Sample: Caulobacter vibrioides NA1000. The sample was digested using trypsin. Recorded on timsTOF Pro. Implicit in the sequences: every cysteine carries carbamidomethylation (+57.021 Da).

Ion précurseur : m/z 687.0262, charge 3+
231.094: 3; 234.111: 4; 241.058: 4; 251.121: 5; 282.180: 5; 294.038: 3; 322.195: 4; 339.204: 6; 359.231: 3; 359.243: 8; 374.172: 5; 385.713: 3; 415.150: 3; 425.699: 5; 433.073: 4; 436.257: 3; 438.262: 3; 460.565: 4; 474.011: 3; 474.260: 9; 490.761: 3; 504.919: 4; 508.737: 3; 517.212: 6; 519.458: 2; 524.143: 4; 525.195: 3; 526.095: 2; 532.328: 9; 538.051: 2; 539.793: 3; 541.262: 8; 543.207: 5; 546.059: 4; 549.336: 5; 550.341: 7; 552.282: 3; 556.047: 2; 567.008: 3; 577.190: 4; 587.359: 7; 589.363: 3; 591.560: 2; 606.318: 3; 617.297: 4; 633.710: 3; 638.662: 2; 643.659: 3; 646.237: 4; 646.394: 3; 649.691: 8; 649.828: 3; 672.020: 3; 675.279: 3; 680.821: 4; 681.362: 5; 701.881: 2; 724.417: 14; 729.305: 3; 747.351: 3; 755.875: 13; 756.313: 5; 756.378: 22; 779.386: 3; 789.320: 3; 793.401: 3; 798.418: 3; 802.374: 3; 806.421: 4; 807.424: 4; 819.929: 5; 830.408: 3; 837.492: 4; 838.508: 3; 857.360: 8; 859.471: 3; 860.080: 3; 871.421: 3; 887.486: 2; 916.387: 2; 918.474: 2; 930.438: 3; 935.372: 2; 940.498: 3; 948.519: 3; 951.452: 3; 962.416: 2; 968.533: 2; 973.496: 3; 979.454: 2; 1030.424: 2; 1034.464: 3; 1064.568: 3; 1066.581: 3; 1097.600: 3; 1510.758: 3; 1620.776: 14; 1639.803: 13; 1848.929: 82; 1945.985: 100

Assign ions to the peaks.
[(339.20, "internal-PLQ"), (359.24, "y3"), (415.15, "internal-PDSD"), (436.26, "internal-PPLQ"), (474.26, "y4"), (539.79, "y9-H2O^2"), (543.21, "internal-PDSDQ"), (549.34, "b5"), (587.36, "y5"), (606.32, "y10^2"), (646.39, "b6"), (649.83, "y11^2"), (681.36, "prec-NH3^3"), (724.42, "y6"), (747.35, "y13-NH3^2"), (755.88, "y13^2"), (756.38, "y13^2+i"), (793.40, "b14^2"), (837.49, "y7"), (968.53, "y8"), (973.50, "y17^2"), (1510.76, "y13"), (1620.78, "y14-H2O"), (1848.93, "y16"), (1945.99, "y17")]

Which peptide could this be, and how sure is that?
1. LPPLQPDSDQMLHLDALR 99%

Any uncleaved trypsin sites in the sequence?
No missed cleavages.

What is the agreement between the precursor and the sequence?
From the calculated m/z, 687.0262, an error of 0.0 ppm follows.

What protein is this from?
Acyltransferase family protein (CCNA_02906, A0A0H3CBT7), residues 4 to 21.